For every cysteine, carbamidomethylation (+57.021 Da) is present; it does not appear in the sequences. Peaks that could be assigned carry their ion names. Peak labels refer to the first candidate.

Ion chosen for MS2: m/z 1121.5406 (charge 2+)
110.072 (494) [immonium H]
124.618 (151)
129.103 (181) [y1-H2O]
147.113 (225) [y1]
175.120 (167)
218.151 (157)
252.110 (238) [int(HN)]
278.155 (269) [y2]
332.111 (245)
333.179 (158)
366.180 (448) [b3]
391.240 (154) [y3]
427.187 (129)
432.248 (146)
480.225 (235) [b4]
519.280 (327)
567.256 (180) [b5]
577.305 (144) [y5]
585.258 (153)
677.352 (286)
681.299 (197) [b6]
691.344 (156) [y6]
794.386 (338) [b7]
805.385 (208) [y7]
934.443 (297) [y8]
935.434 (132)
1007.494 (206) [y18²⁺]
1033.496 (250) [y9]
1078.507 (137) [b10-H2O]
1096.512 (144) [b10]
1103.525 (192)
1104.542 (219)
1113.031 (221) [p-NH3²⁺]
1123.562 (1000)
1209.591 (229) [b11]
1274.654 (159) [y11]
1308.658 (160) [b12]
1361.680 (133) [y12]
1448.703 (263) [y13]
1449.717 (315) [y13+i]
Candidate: VEHNSNISSQIVENNGEIMK
Probability correct: 90%
Modified residues: none | Chemical formula: C92H152N28O35S | Calculated monoisotopic mass: 2241.0696 Da | Precursor error: -1.3 ppm | Bonds covered: 17 of 19 | Organism: Candida albicans | Precursor neutral mass: 2241.067 Da | Order not shown by the fragments: V1-E2, G16-E17

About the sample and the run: Material from Candida albicans was analysed. Conditions of this sample: material: isolated mitochondria; extract: FASP trypsin digest. The proteins were cleaved with trypsin. Acquisition details: instrument LTQ Orbitrap Elite, fragmentation HCD.